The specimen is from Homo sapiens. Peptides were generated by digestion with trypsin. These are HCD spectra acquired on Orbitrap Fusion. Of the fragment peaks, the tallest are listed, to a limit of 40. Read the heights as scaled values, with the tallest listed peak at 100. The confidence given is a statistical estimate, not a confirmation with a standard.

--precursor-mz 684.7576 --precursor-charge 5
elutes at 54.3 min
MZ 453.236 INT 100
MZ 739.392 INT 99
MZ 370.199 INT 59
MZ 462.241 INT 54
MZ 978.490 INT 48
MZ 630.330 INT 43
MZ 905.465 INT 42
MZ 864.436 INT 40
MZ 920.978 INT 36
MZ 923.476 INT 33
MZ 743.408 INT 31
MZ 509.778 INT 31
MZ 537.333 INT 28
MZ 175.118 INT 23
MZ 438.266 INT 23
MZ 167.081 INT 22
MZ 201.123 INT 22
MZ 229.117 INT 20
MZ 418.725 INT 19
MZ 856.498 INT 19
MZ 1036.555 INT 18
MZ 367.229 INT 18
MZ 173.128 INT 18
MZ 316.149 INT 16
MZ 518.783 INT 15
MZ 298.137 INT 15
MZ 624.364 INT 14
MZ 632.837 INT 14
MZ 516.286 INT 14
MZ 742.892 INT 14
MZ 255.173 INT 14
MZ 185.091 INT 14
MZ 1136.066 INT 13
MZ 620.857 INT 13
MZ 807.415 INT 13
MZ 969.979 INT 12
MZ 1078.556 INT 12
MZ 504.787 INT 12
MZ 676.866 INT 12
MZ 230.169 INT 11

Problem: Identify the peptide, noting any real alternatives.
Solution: [TMT6plex]-HAVSDPSILDSLDLNEDEREVLINNINR
Assignment confidence: 99%

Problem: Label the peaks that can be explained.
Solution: 167.081 = internal PS-H2O, 173.128 = internal SI-CO, 175.118 = y1, 185.091 = internal PS, 201.123 = internal SI, 229.117 = internal LD, 230.169 = tag ion, 298.137 = internal LDS-H2O, 316.149 = internal LDS, 367.229 = b1, 370.199 = b5++, 418.725 = b6++, 438.266 = b2, 453.236 = b7-H2O++, 462.241 = b7++, 509.778 = b8-H2O++, 516.286 = y4, 518.783 = b8++, 537.333 = b3, 620.857 = y10++, 624.364 = b4, 630.330 = y5, 632.837 = b10++, 676.866 = y11-NH3++, 739.392 = b5, 742.892 = y12++, 743.408 = y6, 807.415 = y13++, 856.498 = y7, 864.436 = y14++, 905.465 = b7-H2O, 920.978 = y15++, 923.476 = b7, 969.979 = y16-NH3++, 978.490 = y16++, 1036.555 = b8, 1078.556 = y18++, 1136.066 = y19++

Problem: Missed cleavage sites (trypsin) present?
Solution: 1, after R19.

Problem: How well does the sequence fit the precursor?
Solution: Theoretical m/z 684.7579; mass error -0.4 ppm.

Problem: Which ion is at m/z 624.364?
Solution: The ion b4 accounts for m/z 624.364: the first 4 residues (HAVS), charge 1+.

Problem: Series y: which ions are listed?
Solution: y1, y4, y5, y6, y7, y10, y12, y13, y14, y15, y16, y18 and y19.